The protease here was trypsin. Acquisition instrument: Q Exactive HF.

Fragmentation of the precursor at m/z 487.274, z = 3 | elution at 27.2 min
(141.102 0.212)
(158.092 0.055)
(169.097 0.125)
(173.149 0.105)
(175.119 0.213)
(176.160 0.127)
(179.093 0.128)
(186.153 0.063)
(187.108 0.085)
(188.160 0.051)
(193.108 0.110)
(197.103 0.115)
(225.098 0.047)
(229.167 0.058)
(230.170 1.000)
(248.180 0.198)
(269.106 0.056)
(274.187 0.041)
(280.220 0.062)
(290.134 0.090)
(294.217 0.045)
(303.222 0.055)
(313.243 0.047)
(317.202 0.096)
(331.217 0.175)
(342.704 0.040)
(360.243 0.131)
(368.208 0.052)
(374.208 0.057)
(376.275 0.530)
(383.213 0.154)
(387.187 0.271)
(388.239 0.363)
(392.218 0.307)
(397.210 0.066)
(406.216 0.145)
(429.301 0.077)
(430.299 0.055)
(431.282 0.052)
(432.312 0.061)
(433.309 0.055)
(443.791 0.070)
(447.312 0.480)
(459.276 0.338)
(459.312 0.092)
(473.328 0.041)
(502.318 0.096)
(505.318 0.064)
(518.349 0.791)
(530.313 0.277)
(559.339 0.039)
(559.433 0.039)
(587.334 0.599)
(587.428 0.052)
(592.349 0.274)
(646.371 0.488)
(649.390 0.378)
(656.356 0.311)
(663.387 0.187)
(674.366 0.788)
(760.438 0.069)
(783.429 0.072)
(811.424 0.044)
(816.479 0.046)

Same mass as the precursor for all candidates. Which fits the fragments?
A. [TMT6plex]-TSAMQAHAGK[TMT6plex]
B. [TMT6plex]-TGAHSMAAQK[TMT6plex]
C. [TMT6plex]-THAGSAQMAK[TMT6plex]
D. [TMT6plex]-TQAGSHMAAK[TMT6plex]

Choice D, [TMT6plex]-TQAGSHMAAK[TMT6plex].

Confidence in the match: confident
Labelled peaks: 197.103 internal-SH-CO, 225.098 internal-SH, 230.170 cleaved tag, 269.106 internal-HM, 303.222 a1, 331.217 b1, 376.275 y1, 397.210 b6-H2O++, 406.216 b6++, 429.301 y2-H2O, 431.282 a2, 447.312 y2, 459.276 b2, 502.318 a3, 518.349 y3, 530.313 b3, 559.339 a4, 587.334 b4, 646.371 a5, 649.390 y4, 656.356 b5-H2O, 674.366 b5, 783.429 a6, 811.424 b6